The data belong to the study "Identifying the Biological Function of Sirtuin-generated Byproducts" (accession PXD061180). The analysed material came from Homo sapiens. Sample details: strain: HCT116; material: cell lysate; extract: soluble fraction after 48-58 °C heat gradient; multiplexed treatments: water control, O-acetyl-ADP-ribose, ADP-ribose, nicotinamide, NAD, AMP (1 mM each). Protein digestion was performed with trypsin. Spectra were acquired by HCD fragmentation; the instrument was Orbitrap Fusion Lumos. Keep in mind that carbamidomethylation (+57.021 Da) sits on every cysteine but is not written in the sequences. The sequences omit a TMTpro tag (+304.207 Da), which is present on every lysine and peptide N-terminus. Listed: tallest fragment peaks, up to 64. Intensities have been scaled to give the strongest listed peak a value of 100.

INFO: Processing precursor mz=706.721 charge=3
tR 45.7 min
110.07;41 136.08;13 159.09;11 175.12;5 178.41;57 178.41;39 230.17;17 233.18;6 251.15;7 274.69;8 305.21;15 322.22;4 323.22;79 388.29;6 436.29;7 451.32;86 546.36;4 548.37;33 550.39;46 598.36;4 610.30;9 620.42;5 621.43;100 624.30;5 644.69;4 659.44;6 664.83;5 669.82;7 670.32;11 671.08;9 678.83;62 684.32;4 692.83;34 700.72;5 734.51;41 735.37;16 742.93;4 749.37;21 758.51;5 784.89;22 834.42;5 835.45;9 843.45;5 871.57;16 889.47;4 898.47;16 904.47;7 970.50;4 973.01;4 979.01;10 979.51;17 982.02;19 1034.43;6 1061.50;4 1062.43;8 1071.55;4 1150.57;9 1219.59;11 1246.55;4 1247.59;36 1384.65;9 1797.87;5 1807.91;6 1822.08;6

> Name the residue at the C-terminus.
K, that is, lysine.

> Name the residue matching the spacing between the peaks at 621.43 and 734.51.
gap=113.08; residue=leucine or isoleucine (L/I); residue mass=113.08

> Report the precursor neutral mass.
Multiplying (m/z − 1.00728) by 3 gives a neutral mass of 2117.141 Da.

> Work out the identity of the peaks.
451.32,y1
550.39,y2
621.43,y3
734.51,y4
871.57,y5
436.29,y5(2+)
835.45,b5
1150.57,b7
1247.59,b8
1384.65,b9
692.83,b9(2+)
749.37,b10(2+)
784.89,b11(2+)
834.42,b12(2+)
684.32,b9-NH3(2+)
1219.59,a8
700.72,parent-H2O(3+)
251.15,int. HL
110.07,imm(H)
159.09,imm(W)
305.21,cleaved tag

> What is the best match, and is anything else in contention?
SLTNDWED[-18.0106]HLAVK
Match probability: 85%
Close rivals: SLTNDWE[-18.0106]DHLAVK, 5%
The doubt is over which residue is modified.

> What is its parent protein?
Heat shock protein HSP 90-alpha (HSP90AA1, P07900), residues 315 to 327; the same sequence is also encoded elsewhere (other genes: 1).